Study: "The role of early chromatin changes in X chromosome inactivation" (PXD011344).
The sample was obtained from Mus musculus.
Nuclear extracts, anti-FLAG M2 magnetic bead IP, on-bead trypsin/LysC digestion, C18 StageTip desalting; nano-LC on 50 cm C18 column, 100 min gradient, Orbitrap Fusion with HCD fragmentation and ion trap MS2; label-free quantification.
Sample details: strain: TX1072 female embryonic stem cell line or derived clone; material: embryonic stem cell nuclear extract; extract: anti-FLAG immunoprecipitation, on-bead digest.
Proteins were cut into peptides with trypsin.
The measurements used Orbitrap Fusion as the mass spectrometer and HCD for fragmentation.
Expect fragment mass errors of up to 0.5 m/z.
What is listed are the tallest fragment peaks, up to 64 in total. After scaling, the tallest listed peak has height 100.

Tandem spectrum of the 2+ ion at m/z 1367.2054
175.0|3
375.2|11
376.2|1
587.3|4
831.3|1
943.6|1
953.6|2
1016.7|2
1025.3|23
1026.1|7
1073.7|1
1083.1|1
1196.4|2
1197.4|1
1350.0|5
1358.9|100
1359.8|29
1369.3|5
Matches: {"QTILNDYITSQQMQVNLRPDVTR": 0.90}
Molecular formula: C116H193N35O39S; Calculated mass: 2732.3916 Da; Error: +1.7 ppm; Backbone bonds with an ion: 4 of 22; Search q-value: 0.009; Source protein: Nuclear receptor corepressor 1 (Ncor1, Q60974); Residues: 1617-1639; Organism: Mus musculus; Order not fixed by the main ion series: Q1-D6, Y7-R18, P19-D20, V21-T22
Fragment annotation:
175.0 → y1
375.2 → y3
587.3 → y5
1025.3 → y17^2
831.3 → b7-NH3
376.2 → y3 M+1